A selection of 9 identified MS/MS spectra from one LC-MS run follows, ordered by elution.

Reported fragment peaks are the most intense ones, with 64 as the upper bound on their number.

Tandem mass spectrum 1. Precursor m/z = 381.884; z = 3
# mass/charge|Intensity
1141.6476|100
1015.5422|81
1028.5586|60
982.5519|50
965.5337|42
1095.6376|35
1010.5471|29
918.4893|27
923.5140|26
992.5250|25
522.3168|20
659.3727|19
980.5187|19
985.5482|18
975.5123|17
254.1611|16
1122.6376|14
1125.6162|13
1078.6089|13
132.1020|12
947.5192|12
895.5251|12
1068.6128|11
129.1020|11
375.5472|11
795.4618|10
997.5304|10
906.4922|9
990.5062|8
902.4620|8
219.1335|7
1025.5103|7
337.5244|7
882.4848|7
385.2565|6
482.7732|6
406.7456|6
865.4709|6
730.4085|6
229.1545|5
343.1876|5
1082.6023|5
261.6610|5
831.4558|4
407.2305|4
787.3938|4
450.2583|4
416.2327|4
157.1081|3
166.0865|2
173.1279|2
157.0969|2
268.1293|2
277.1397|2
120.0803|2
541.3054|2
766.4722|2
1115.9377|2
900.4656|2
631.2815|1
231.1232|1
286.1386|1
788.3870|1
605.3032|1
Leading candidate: KPSTAHHRPL
Confidence: 0.99
Monoisotopic mass: 1142.6309 Da
Species: Homo sapiens
Fragment annotation: 132.1020 y1, 229.1545 y2, 385.2565 y3, 522.3168 y4, 261.6610 y4++, 659.3727 y5, 730.4085 y6, 831.4558 y7, 416.2327 y7++, 918.4893 y8, 1015.5422 y9, 157.0969 b3++, 407.2305 y7-H2O++, 997.5304 y9-H2O, 605.3032 b6-NH3, 268.1293 internal-PST-H2O, 286.1386 internal-PST

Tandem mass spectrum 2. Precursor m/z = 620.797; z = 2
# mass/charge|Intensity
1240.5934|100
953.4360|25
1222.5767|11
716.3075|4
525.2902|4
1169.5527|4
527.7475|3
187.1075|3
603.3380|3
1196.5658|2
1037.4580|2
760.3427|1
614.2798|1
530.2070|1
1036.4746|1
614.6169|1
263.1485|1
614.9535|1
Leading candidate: RPRDPSEDTPA
Confidence: 0.90
Monoisotopic mass: 1239.5844 Da
Species: Homo sapiens
Fragment annotation: 187.1075 y2, 716.3075 y7, 525.2902 b4, 953.4360 b8, 527.7475 b9++, 1036.4746 b9-H2O, 1037.4580 b9-NH3, 1240.5934 precursor, 530.2070 internal-PSEDT

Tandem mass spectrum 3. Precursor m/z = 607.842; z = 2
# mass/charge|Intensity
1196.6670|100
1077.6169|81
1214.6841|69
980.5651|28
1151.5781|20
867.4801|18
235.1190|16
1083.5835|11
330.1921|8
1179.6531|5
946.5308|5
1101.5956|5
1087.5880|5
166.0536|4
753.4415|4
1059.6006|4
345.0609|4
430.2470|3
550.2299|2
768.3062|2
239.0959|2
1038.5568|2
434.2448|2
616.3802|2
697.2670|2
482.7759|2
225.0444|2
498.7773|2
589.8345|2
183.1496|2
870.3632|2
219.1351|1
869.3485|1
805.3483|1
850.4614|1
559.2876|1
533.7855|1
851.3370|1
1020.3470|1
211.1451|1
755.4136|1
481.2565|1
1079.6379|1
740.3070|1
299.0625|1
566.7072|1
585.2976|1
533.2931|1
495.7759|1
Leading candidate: HPLNHRQLSL
Confidence: 0.99
Monoisotopic mass: 1213.6680 Da
Species: Homo sapiens
Fragment annotation: 219.1351 y2, 616.3802 y5, 753.4415 y6, 867.4801 y7, 434.2448 y7++, 980.5651 y8, 1077.6169 y9, 235.1190 b2, 755.4136 b6, 498.7773 b8++, 1083.5835 b9, 850.4614 y7-NH3, 1059.6006 y9-H2O, 330.1921 b3-H2O, 533.2931 b9-H2O++, 533.7855 b9-NH3++, 1214.6841 precursor, 183.1496 internal-PL-CO, 211.1451 internal-PL

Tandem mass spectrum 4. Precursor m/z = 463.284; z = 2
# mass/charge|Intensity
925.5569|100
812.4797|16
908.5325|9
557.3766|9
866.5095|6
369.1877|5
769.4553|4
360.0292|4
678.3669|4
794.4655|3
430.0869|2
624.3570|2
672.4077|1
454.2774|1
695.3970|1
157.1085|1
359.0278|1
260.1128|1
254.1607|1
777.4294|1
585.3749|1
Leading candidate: RPDVRAVL
Confidence: 0.98
Monoisotopic mass: 924.5505 Da
Species: Homo sapiens
Fragment annotation: 557.3766 y5, 672.4077 y6, 769.4553 y7, 254.1607 b2, 369.1877 b3, 624.3570 b5, 695.3970 b6, 794.4655 b7, 678.3669 b6-NH3, 777.4294 b7-NH3, 454.2774 precursor-H2O++, 925.5569 precursor

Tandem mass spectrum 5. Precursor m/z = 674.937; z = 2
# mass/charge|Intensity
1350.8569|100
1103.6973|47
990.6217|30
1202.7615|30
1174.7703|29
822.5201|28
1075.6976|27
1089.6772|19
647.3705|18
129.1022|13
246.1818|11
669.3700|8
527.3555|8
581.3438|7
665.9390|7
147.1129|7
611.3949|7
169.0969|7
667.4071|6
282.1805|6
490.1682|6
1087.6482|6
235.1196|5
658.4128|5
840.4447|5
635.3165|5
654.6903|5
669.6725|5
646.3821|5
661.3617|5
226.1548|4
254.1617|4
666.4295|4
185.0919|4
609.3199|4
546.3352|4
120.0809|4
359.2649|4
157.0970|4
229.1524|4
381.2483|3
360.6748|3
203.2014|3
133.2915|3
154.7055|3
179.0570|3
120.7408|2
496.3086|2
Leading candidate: IPVRDLKPAIVK
Confidence: 0.90
Monoisotopic mass: 1347.8602 Da
Species: Bos taurus
Fragment annotation: 147.1129 y1, 246.1818 y2, 359.2649 y3, 527.3555 y5, 581.3438 b5, 822.5201 b7, 1103.6973 b10, 1202.7615 b11, 129.1022 y1-H2O, 229.1524 y2-NH3, 1075.6976 a10, 1174.7703 a11, 665.9390 precursor-H2O++, 666.4295 precursor-NH3++, 282.1805 internal-PAI, 381.2483 internal-PAIV

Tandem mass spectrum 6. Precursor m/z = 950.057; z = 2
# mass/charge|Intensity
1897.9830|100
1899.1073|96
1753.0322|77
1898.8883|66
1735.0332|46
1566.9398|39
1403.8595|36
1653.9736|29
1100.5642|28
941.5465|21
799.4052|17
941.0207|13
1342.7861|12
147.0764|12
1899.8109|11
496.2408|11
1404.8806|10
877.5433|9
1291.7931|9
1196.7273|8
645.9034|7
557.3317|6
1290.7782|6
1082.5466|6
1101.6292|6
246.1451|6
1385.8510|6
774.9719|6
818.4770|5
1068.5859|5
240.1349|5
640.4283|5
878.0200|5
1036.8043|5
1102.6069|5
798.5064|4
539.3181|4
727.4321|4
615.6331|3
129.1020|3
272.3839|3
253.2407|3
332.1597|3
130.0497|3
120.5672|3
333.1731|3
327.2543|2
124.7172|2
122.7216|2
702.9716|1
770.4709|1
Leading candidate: EKSLVKLHKQVIYSVQ
Confidence: 0.90
Monoisotopic mass: 1898.0989 Da
Species: Homo sapiens
Fragment annotation: 147.0764 y1, 246.1451 y2, 333.1731 y3, 496.2408 y4, 1342.7861 y11, 557.3317 b5, 798.5064 b7, 1290.7782 b11, 645.9034 b11++, 1403.8595 b12, 1566.9398 b13, 1653.9736 b14, 1753.0322 b15, 130.0497 y1-NH3, 240.1349 b2-H2O, 539.3181 b5-H2O, 1385.8510 b12-H2O, 774.9719 b13-H2O++, 818.4770 b14-H2O++, 1735.0332 b15-H2O, 941.5465 precursor-NH3++, 1899.1073 precursor

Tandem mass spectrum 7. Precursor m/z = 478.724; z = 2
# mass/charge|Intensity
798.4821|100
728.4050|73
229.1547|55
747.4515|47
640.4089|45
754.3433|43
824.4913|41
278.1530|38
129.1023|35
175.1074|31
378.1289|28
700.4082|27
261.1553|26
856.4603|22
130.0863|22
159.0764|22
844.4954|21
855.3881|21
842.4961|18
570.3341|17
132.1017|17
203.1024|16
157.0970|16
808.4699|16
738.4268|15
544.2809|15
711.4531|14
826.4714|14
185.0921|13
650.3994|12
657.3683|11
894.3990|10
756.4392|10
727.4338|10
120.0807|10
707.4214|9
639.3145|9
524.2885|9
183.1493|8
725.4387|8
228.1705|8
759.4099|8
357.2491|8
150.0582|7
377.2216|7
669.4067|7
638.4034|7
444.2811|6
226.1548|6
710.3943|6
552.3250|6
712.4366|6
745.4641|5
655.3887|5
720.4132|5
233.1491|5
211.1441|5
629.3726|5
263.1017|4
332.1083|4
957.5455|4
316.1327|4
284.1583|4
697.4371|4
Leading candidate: TTDDFVKM
Confidence: 0.99
Monoisotopic mass: 955.4321 Da
Species: Homo sapiens
Fragment annotation: 150.0582 y1, 278.1530 y2, 377.2216 y3, 524.2885 y4, 639.3145 y5, 754.3433 y6, 855.3881 y7, 203.1024 b2, 185.0921 b2-H2O, 175.1074 a2, 120.0807 immonium F

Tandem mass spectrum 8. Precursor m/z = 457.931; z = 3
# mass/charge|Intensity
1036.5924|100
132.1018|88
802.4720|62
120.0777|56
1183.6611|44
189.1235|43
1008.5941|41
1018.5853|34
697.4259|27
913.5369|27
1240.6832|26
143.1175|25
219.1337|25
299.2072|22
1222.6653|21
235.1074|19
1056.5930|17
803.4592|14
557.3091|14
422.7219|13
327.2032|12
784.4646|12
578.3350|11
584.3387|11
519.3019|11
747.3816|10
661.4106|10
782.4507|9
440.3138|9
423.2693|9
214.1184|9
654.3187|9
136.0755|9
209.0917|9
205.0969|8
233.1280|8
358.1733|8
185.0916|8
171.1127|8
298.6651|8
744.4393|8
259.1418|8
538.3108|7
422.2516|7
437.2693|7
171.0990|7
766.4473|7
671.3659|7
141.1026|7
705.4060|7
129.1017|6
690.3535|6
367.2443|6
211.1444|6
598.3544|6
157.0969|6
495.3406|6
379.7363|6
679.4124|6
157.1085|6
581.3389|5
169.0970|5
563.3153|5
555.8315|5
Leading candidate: RPIKPSPPYFGL
Confidence: 0.99
Monoisotopic mass: 1370.7711 Da
Species: Homo sapiens
Fragment annotation: 132.1018 y1, 189.1235 y2, 367.2443 b3, 495.3406 b4, 437.2693 b8++, 1036.5924 b9, 1183.6611 b10, 1240.6832 b11, 171.1127 y2-H2O, 661.4106 b6-H2O, 379.7363 b7-H2O++, 1018.5853 b9-H2O, 1222.6653 b11-H2O, 1008.5941 a9, 358.1733 internal-PPY, 136.0755 immonium Y

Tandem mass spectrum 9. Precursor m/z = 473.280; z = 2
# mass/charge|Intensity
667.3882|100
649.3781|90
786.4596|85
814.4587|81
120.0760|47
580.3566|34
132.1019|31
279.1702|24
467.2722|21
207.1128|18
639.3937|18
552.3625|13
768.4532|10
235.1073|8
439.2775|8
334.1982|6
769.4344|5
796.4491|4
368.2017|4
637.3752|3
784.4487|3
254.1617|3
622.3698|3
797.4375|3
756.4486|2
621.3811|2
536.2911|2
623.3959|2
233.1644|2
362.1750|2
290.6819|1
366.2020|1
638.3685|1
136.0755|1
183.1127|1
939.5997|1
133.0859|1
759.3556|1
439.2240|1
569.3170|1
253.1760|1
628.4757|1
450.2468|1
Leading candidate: RPNVLSFL
Confidence: 0.99
Monoisotopic mass: 944.5444 Da
Species: Homo sapiens
Fragment annotation: 132.1019 y1, 279.1702 y2, 366.2020 y3, 254.1617 b2, 368.2017 b3, 467.2722 b4, 580.3566 b5, 290.6819 b5++, 667.3882 b6, 334.1982 b6++, 814.4587 b7, 450.2468 b4-NH3, 649.3781 b6-H2O, 796.4491 b7-H2O, 797.4375 b7-NH3, 439.2775 a4, 552.3625 a5, 639.3937 a6, 786.4596 a7, 207.1128 internal-SF-CO, 235.1073 internal-SF

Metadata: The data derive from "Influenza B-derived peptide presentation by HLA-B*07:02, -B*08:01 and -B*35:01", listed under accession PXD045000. The sample comes from Homo sapiens. Sample conditions: strain: C1R.B*07:02; material: B-lymphoblastoid cells; genotype: transfected with HLA-B*07:02; treatment: uninfected; extract: HLA class I peptides immunopurified with W6/32 antibody; fraction: pool 5. Protease treatment was omitted before the peptides were measured. Tandem mass spectra were obtained on Q Exactive.